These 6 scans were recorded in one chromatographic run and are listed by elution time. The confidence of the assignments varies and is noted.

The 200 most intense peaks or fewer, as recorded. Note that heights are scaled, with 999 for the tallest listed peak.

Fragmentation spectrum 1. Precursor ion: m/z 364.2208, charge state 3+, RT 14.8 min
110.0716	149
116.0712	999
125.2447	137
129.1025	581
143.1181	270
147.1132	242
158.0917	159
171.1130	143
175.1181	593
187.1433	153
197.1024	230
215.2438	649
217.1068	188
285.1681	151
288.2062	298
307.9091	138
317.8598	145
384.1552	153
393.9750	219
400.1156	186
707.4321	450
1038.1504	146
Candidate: VAGRPAGPPIR
Posterior probability: 0.65
Peak labels:
ion	m/z
a2+	143.1181
y1-NH3+	158.0917
b2+	171.1130
y1+	175.1181
int. AGR	285.1681
y2+	288.2062
y7+	707.4321

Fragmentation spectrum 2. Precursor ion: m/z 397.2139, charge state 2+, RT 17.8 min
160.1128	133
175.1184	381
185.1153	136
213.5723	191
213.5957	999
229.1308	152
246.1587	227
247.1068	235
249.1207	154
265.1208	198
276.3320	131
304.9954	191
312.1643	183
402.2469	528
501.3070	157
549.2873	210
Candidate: EYVGVAR
Posterior probability: 0.85
Bond coverage: 4 of 6; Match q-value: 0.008
Peak labels:
ion	m/z
y1+	175.1184
y2-NH3+	229.1308
y2+	246.1587
a2+	265.1208
y4+	402.2469
y5+	501.3070

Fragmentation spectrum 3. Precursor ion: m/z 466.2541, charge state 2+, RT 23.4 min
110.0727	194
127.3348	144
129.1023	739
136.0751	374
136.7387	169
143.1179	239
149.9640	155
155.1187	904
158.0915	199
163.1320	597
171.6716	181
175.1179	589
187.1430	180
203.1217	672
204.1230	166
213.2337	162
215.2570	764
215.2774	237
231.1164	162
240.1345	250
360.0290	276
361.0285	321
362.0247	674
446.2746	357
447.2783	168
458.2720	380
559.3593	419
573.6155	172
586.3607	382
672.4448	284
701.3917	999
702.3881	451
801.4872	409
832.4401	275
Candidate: VMDAQIVR
Posterior probability: 0.85
Bond coverage: 4 of 7; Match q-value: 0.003
Peak labels:
ion	m/z
y1-NH3+	158.0915
y1+	175.1179
a2+	203.1217
a2+ 13C	204.1230
b2+	231.1164
y5+	586.3607
y6+	701.3917
y7+	832.4401

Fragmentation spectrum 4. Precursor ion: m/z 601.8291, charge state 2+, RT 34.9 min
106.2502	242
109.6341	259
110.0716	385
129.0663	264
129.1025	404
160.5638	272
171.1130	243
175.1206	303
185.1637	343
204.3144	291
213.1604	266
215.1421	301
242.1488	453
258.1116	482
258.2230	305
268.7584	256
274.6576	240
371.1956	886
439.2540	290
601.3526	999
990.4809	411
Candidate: not identified

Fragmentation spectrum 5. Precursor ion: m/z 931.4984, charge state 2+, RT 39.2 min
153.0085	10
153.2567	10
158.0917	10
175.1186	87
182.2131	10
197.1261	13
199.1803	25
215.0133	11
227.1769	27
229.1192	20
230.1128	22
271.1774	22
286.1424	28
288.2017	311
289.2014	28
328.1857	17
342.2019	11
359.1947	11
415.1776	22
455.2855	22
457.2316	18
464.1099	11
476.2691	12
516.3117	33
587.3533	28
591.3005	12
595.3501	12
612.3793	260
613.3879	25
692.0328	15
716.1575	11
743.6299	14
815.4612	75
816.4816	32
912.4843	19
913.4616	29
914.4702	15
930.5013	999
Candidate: not identified

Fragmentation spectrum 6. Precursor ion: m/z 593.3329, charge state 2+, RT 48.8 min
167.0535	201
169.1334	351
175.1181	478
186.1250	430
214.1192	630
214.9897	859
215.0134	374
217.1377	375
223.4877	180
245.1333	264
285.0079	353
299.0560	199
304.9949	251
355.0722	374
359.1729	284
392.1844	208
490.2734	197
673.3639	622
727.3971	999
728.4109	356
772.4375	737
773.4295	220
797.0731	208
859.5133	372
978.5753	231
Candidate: unidentified

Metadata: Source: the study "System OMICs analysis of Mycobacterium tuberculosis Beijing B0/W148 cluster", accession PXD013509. Sample organism: Mycobacterium tuberculosis. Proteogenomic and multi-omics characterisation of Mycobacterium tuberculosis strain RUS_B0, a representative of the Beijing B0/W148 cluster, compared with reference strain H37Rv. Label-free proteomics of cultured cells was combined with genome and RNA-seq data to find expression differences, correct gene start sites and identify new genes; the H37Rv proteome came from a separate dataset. Cells grown statically in Middlebrook 7H9 with OADC, bead-beating lysis, SDS/DTT, 1D SDS-PAGE, in-gel trypsin digestion (fractionated or total load), C18 cleanup; nano-LC C18 with Q Exactive HF, data-dependent top-25 HCD. Sample details: material: cells; medium: Middlebrook 7H9 with OADC; extract: whole-cell lysate, in-gel trypsin digest. Protein digestion was performed with trypsin.